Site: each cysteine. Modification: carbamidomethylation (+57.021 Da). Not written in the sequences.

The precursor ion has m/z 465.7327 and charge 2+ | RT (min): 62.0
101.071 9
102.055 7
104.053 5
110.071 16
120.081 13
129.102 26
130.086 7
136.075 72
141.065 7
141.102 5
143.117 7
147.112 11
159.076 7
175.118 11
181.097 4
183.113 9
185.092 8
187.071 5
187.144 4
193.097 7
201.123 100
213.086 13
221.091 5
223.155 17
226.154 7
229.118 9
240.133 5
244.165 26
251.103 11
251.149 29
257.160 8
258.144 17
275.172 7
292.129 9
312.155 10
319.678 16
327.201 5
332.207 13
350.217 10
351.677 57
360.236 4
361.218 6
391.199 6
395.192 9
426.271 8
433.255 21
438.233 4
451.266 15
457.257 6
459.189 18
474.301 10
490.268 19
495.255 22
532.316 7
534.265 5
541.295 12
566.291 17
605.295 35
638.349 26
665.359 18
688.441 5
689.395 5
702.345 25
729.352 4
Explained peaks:
  147.112 y1
  244.165 y2
  391.199 y3
  490.268 y4
  605.295 y5
  702.345 y6
  351.677 y6 2+
  229.118 b2
  129.102 y1-H2O
  130.086 y1-NH3
  226.154 y2-H2O
  327.201 y3-CH4SO
  426.271 y4-CH4SO
  541.295 y5-CH4SO
  638.349 y6-CH4SO
  319.678 y6-CH4SO 2+
  201.123 a2
  312.155 int PDV
  459.189 int PDVM[Oxidation]
  104.053 M immonium
Proposed sequence: DLPDVM[Oxidation]PK (prob. 99%)
Explained intensity: 46% | Measured neutral mass: 929.451 Da | Stretches of unproven order: D1-L2
Likely also present: HLVTVDYAGYQK, charge 3, m/z 465.24; its peaks: b2 251.149, y2 275.172, b3 350.217, y3 438.233, b4 451.266, y4 495.255, y5 566.291, b6 665.359, y6 729.352

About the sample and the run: Biological source: Dreissena rostriformis bugensis. Sample conditions: material: digestive gland. Enzyme: trypsin. Measured on Q Exactive HF-X.